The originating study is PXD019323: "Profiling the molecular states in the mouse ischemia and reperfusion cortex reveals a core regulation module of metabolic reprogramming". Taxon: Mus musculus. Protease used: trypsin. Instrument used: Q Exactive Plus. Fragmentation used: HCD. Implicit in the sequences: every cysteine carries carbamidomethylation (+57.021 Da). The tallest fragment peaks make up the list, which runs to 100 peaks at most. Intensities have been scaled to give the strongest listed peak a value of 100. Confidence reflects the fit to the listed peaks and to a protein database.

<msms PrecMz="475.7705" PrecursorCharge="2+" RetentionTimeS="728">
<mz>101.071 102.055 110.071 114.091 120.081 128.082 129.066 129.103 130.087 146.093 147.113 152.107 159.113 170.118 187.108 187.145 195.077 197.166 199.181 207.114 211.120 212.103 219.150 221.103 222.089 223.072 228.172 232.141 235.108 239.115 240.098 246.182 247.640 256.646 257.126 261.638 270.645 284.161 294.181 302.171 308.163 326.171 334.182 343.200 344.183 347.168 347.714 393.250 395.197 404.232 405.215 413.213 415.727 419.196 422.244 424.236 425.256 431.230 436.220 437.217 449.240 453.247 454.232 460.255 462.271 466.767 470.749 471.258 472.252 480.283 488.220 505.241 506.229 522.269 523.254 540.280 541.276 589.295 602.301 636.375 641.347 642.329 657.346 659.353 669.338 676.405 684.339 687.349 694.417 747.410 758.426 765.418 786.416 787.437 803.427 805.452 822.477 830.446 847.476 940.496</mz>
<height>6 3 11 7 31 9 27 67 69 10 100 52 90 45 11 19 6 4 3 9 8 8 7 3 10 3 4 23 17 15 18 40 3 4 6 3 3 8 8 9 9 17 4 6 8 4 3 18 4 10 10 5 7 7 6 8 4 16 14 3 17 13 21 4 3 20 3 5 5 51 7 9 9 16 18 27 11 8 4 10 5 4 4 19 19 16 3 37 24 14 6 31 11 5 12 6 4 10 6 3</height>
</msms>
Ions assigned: 147.113 -> y1 | 246.182 -> y2 | 393.250 -> y3 | 480.283 -> y4 | 694.417 -> y5 | 347.714 -> y5 2+ | 822.477 -> y6 | 257.126 -> b2 | 471.258 -> b3 | 129.103 -> y1-H2O | 130.087 -> y1-NH3 | 228.172 -> y2-H2O | 462.271 -> y4-H2O | 676.405 -> y5-H2O | 805.452 -> y6-NH3 | 239.115 -> b2-H2O | 240.098 -> b2-NH3 | 453.247 -> b3-H2O | 454.232 -> b3-NH3 | 540.280 -> b4-H2O | 270.645 -> b4-H2O 2+ | 687.349 -> b5-H2O | 786.416 -> b6-H2O | 101.071 -> a1 | 466.767 -> p-H2O 2+ | 431.230 -> K(hib)SF-H2O internal | 449.240 -> K(hib)SF internal | 120.081 -> Imm-F
Proposed sequence: QQK(hib)SFVK (confidence 0.90)
Mods: hydroxyisobutyrylation on K3
Calculated monoisotopic mass: 949.5233 Da
Error: +3.3 ppm
Intensity explained: 45%
Observed mass: 949.526 Da